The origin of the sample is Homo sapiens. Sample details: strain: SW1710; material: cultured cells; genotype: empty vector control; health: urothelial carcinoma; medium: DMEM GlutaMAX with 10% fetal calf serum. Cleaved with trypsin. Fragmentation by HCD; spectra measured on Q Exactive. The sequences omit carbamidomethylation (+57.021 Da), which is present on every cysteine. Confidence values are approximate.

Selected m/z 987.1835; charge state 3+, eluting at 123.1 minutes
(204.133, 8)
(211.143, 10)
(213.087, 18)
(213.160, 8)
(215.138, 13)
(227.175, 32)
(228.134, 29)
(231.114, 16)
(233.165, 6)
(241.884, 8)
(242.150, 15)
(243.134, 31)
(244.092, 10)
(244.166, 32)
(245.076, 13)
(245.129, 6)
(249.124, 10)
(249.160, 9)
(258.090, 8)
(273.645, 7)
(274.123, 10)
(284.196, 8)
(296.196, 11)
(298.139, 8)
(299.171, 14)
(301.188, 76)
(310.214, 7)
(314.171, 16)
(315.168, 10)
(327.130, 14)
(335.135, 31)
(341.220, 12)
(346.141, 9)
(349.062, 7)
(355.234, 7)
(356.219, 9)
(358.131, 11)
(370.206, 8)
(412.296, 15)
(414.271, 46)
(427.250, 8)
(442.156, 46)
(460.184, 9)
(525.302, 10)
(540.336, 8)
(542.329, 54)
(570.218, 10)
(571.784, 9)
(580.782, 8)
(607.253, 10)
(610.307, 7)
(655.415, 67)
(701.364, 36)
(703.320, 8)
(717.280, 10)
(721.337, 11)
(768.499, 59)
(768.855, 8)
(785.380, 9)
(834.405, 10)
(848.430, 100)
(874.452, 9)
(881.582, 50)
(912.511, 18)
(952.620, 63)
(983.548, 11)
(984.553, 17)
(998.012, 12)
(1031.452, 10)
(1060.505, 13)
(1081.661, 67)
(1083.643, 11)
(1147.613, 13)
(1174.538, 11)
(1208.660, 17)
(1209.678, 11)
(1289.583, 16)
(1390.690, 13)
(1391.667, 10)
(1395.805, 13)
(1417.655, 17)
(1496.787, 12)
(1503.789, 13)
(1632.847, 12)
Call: KLGLCEFPDNDQFSNLEALLIQIGPK
Certainty: confident, 99%
PTMs: only the fixed ones
Formula: C133H211N33O41S
Calculated mass: 2958.5161 Da
Intensity explained: 66%
Bonds covered: 15 of 25
Source protein: DNA mismatch repair protein Msh2 (MSH2, P43246)
Location: 172-197
Protein's organism: Homo sapiens
Measured neutral mass: 2958.529 Da
Order not fixed by the main ion series: K1-L4, C5-E6, P8-D9, N10-D11, F13-L16, P25-K26
Fragment ions: internal-PD = 213.087; internal-LE-CO = 215.138; internal-LL = 227.175; internal-NL = 228.134; internal-IQ = 242.150; internal-LE = 243.134; internal-DQ = 244.092; y2 = 244.166; internal-FP = 245.129; internal-LC = 274.123; internal-LGL = 284.196; internal-QIG = 299.171; y3 = 301.188; internal-LEA = 314.171; internal-SNL = 315.168; internal-PDN = 327.130; internal-LIQ = 355.234; b4 = 412.296; y4 = 414.271; internal-PDND = 442.156; internal-GLCE = 460.184; y5-NH3 = 525.302; y5 = 542.329; internal-PDNDQ = 570.218; y6 = 655.415; b6 = 701.364; internal-PDNDQF = 717.280; y7 = 768.499; b7 = 848.430; y8 = 881.582; y9 = 952.620; b9 = 1060.505; y10 = 1081.661; b11 = 1289.583; b12 = 1417.655